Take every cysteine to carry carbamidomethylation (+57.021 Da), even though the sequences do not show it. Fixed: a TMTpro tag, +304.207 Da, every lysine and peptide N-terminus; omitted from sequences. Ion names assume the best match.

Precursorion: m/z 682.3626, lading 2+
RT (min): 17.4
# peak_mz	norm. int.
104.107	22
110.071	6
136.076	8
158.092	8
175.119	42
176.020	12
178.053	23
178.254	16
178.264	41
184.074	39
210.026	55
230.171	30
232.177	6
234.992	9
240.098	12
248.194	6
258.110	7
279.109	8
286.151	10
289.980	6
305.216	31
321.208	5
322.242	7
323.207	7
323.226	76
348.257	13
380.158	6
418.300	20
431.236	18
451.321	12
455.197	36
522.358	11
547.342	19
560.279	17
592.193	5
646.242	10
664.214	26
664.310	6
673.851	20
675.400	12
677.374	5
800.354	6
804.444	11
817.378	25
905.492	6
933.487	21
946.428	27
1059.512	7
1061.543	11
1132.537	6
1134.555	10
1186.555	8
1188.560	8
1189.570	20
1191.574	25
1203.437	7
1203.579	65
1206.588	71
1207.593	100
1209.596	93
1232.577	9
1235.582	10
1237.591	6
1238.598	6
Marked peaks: 175.119 y1 | 305.216 whole tag | 946.428 y7 | 817.378 y6 | 933.487 b5 | 418.300 b1 | 673.851 parent-NH3++ | 547.342 b2 | 431.236 y3 | 560.279 y4 | 675.400 b3 | 804.444 b4 | 1061.543 b6 | 286.151 y2-NH3 | 158.092 y1-NH3 | 905.492 a5 | 800.354 y6-NH3
Match: LEQEEQQR
Match probability: 99%
Chemical formula: C50[13C]7H95N15[15N]2O21
Calculated monoisotopic mass: 1362.7064 Da
Precursor mass error: +3.1 ppm
Cleavages seen: 7 of 7
Protein's organism: Mus musculus
Precursor neutral mass: 1362.711 Da
Residues whose order the peaks leave open: none

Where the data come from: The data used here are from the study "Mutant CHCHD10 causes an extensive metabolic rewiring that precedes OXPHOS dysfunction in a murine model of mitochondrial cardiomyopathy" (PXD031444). The material is from Mus musculus. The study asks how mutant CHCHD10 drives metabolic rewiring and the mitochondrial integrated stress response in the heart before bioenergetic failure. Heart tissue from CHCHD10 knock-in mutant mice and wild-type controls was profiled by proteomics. Experimental condition: material: heart. Digestion protease: trypsin. The fragmentation method was HCD, and the measurements were made on Orbitrap Fusion Lumos.